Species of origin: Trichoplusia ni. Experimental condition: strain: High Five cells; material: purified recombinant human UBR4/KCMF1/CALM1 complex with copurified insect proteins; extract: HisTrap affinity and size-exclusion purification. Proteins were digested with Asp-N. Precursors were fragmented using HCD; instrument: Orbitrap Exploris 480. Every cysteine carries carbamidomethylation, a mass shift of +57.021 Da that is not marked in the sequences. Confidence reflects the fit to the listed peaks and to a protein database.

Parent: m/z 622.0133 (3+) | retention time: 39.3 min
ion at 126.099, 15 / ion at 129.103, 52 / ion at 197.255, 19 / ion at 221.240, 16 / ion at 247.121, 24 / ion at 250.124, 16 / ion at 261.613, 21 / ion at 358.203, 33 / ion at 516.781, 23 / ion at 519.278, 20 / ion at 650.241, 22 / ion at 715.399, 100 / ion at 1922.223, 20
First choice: DKHKIAGAAASVPVAATKE
Assignment confidence: weak
Explained peaks: 715.399 (y7) | 358.203 (y7^2) | 516.781 (b11-H2O^2) | 519.278 (y5)